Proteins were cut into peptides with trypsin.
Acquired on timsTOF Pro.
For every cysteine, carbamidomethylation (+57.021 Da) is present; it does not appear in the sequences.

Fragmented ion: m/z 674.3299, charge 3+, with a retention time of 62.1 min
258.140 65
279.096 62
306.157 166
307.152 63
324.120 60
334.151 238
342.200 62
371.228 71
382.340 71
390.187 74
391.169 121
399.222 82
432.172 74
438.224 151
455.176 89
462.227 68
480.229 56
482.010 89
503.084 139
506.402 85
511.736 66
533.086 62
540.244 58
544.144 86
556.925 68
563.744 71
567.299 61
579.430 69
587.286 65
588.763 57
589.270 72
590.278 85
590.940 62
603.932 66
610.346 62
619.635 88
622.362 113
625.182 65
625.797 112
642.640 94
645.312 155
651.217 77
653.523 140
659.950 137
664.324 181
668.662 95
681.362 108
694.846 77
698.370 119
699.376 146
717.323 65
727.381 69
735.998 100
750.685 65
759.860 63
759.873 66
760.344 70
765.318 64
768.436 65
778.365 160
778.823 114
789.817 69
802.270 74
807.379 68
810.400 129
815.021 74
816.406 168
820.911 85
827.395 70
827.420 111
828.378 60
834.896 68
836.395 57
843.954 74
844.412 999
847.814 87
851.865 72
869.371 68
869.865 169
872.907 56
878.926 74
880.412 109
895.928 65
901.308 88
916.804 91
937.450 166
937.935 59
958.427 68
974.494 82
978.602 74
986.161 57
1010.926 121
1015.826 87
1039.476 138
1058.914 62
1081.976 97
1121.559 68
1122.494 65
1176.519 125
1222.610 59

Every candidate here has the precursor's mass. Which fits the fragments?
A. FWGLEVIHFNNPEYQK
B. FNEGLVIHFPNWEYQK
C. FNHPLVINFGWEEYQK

(A)

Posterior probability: 99%
Explained peaks:
m/z 258.140: y2-NH3+
m/z 306.157: a2+
m/z 334.151: b2+
m/z 342.200: internal-LEV
m/z 391.169: b3+
m/z 399.222: internal-GLEV
m/z 438.224: y3+
m/z 511.736: y8-NH3++
m/z 588.763: y9++
m/z 589.270: y9++ iso1
m/z 645.312: y10++
m/z 664.324: y5+
m/z 668.662: precursor-NH3+++
m/z 694.846: y11++
m/z 760.344: y6-H2O+
m/z 778.365: y6+
m/z 807.379: y13-NH3++
m/z 827.420: b7-H2O+
m/z 844.412: y14++
m/z 937.450: y15++
m/z 937.935: b15++
m/z 1039.476: y8+
m/z 1176.519: y9+